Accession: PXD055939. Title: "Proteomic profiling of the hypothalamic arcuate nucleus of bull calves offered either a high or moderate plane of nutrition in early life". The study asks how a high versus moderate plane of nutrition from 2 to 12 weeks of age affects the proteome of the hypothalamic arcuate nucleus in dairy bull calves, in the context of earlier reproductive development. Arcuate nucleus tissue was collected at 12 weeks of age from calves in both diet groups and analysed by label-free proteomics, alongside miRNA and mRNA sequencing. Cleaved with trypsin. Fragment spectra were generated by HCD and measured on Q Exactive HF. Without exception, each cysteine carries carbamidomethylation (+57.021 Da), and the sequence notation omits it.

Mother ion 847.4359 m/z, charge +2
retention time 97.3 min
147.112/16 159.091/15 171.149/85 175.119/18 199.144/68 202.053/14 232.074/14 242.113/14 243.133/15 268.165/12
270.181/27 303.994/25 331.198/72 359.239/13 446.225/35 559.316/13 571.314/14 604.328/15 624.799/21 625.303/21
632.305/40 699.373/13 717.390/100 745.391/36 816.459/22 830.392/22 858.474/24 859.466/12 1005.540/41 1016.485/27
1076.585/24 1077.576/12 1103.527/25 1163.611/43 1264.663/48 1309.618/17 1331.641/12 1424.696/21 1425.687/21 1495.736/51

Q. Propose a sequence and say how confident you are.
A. VVACTSAFLLWDPSK [0.99]

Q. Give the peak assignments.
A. 147.112 [y1], 159.091 [imm(W)], 171.149 [a2], 199.144 [b2], 232.074 [int(AC)], 270.181 [b3], 331.198 [y3], 446.225 [y4], 632.305 [y5], 745.391 [y6], 858.474 [y7], 1005.540 [y8], 1076.585 [y9], 1163.611 [y10], 1264.663 [y11], 1424.696 [y12], 1425.687 [y12+i], 1495.736 [y13]

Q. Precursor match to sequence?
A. The expected m/z is 847.4345, making the error +1.6 ppm.

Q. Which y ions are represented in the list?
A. y1, y3, y4, y5, y6, y7, y8, y9, y10, y11, y12 and y13.

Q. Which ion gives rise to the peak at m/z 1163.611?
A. The peak at m/z 1163.611 comes from y10, that is, the last 10 residues (SAFLLWDPSK), charge 1+.